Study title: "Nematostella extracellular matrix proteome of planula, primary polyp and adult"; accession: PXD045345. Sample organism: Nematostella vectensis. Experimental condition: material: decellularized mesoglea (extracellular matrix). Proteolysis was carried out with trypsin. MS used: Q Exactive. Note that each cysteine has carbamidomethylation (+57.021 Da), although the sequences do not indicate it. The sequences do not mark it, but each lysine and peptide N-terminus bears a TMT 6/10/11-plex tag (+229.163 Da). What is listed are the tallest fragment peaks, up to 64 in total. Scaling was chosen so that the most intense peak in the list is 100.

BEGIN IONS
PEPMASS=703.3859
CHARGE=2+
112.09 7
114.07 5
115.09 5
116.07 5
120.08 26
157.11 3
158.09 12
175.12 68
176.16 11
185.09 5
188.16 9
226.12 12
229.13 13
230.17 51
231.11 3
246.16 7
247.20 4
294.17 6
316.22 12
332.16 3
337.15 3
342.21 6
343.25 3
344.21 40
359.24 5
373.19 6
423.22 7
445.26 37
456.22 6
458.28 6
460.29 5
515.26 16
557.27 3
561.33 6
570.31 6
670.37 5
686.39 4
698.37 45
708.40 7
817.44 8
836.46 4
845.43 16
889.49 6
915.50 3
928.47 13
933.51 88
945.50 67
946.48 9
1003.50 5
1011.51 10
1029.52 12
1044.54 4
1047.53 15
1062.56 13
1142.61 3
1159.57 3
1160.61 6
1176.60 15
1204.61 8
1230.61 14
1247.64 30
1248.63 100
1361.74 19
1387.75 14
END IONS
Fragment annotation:
ion	m/z
y8	933.51
y1	175.12
cleaved tag	230.17
b4	698.37
b1	344.21
a2	445.26
imm. F	120.08
b5	845.43
b7	1047.53
y9	1062.56
y2-17	229.13
b6-18	928.47
y1-17	158.09
b7-18	1029.52
a1	316.22
internal PQ	226.12
b6	946.48
a5	817.44
y6	708.40
y2	246.16
imm. R-17	112.09
b8	1160.61
b2-17	456.22
b3	570.31
y5	561.33
internal PQF	373.19
y3-17	342.21
a4	670.37
y3	359.24
y4	460.29
y9-18	1044.54
y7	836.46
y8-18	915.50
y1-18	157.11
b8-18	1142.61
Top candidate: NEPQFTTLAR
Confidence in the match: high
PTMs: only the fixed ones
Theoretical neutral mass: 1404.7564 Da
Error: +0.6 ppm
Share of listed intensity explained: 60%
Cleavages seen: 9 of 9
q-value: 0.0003
Protein: FAS1 domain-containing protein (NEMVEDRAFT_v1g238669, A7RJ38)
Residues: 530-539
Neutral mass: 1404.757 Da